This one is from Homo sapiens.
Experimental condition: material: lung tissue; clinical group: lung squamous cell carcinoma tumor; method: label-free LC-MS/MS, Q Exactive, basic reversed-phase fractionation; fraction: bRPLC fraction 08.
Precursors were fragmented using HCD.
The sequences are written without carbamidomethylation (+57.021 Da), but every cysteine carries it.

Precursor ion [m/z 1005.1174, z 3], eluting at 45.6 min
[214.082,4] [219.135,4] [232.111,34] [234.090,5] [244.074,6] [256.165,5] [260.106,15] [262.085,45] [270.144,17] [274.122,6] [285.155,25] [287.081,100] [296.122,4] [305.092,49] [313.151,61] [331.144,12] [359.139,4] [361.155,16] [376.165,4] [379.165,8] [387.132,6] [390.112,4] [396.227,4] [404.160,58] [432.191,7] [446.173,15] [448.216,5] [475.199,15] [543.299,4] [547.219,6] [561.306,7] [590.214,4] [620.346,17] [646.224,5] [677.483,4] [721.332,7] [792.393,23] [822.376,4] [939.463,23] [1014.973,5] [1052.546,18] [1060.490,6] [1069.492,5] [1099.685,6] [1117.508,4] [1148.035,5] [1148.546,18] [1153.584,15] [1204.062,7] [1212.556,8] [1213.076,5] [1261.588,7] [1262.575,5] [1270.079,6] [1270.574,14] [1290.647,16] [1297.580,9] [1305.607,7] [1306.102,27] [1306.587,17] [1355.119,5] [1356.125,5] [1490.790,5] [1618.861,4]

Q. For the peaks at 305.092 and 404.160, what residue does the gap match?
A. The difference is 99.068, which corresponds to valine (V), residue mass 99.068.

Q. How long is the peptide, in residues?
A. It contains 26 residues.

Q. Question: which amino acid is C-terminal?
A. Valine, written V.

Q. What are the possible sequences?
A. [Carbamyl]-TCVADESAENCDKSLHTLFGDKLCTV
Est. probability: 99%
Not ruled out: -

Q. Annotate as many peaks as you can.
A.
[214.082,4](unknown) [219.135,4](y2+) [232.111,34](internal CV-CO) [234.090,5](internal CT-CO) [244.074,6](internal CT-H2O) [256.165,5](unknown) [260.106,15](internal CV) [262.085,45](internal CT) [270.144,17](unknown) [274.122,6](internal LC) [285.155,25](unknown) [287.081,100](b2-H2O+) [296.122,4](unknown) [305.092,49](b2+) [313.151,61](unknown) [331.144,12](internal CVA) [359.139,4](unknown) [361.155,16](y3-H2O+) [376.165,4](a3+) [379.165,8](y3+) [387.132,6](unknown) [390.112,4](unknown) [396.227,4](unknown) [404.160,58](b3+) [432.191,7](unknown) [446.173,15](internal CVAD) [448.216,5](unknown) [475.199,15](b4+) [543.299,4](unknown) [547.219,6](unknown) [561.306,7](unknown) [590.214,4](unknown) [620.346,17](y5+) [646.224,5](unknown) [677.483,4](unknown) [721.332,7](unknown) [792.393,23](y7+) [822.376,4](unknown) [939.463,23](y8+) [1014.973,5](unknown) [1052.546,18](y9+) [1060.490,6](y18-NH3++) [1069.492,5](unknown) [1099.685,6](unknown) [1117.508,4](unknown) [1148.035,5](y20++) [1148.546,18](unknown) [1153.584,15](y10+) [1204.062,7](y21-NH3++) [1212.556,8](y21++) [1213.076,5](unknown) [1261.588,7](unknown) [1262.575,5](unknown) [1270.079,6](y22++) [1270.574,14](y22++ isotope) [1290.647,16](y11+) [1297.580,9](unknown) [1305.607,7](y23++) [1306.102,27](unknown) [1306.587,17](unknown) [1355.119,5](y24++) [1356.125,5](unknown) [1490.790,5](unknown) [1618.861,4](y14+)